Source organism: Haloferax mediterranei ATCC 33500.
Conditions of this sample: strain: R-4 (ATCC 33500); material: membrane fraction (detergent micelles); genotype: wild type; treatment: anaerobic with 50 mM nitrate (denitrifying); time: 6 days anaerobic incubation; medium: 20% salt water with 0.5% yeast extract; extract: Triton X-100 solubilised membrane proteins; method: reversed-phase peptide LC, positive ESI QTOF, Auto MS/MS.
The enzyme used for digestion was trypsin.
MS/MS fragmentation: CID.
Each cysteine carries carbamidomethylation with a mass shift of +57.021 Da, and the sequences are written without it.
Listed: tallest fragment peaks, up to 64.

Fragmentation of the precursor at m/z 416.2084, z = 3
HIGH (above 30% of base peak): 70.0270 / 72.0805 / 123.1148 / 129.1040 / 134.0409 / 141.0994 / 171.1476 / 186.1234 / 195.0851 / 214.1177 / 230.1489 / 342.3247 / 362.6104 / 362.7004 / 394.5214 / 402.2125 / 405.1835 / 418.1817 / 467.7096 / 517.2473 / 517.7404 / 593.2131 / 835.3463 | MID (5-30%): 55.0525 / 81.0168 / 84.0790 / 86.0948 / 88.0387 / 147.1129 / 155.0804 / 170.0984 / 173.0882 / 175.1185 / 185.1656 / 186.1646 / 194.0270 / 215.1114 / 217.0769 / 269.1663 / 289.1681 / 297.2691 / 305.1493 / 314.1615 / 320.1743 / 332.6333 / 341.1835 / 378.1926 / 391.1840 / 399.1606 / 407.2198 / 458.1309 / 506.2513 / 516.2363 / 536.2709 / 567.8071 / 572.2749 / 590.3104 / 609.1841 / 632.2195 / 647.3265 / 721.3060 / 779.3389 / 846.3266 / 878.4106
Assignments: 147.1129 y1, 721.3060 y6, 835.3463 y8, 418.1817 y8++, 467.7096 y9++, 517.2473 y10++, 214.1177 b2, 186.1234 a2, 72.0805 Imm-V, 84.0790 Imm-K-NH3
Candidates:
1. NVVVGGYGHCGK (probable)
Molecular formula: C53H83N17O16S
Monoisotopic mass: 1245.5924 Da
Error: +8.8 ppm
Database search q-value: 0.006
Organism: Haloferax mediterranei
Observed mass: 1245.603 Da